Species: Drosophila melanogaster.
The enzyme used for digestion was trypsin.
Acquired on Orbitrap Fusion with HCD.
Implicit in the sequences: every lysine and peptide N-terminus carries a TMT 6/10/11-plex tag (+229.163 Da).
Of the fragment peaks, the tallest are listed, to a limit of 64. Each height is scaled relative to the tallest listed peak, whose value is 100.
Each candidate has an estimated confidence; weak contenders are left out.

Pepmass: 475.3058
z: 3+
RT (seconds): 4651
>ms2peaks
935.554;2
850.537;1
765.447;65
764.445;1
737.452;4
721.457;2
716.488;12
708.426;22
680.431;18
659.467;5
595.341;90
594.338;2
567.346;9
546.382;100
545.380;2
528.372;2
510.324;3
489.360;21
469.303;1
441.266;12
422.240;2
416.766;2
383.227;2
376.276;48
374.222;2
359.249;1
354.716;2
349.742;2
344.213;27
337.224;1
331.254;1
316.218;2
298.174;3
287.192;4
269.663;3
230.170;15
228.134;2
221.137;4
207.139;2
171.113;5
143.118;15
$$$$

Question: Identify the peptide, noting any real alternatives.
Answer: GGPPGLGIGLK
Match probability: 99%
Competing matches: none in contention

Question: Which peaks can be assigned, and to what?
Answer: y1+ (376.276) | y2+ (489.360) | y3+ (546.382) | y4+ (659.467) | y5+ (716.488) | b1+ (287.192) | b2+ (344.213) | b3+ (441.266) | b5+ (595.341) | b6+ (708.426) | b7+ (765.447) | b9+ (935.554) | y1-NH3+ (359.249) | y3-H2O+ (528.372) | a2+ (316.218) | a5+ (567.346) | a6+ (680.431) | a7+ (737.452) | precursor-H2O+++ (469.303) | GL-CO internal (143.118) | GL internal (171.113) | GLG internal (228.134) | PPGLG internal (422.240) | tag ion (230.170)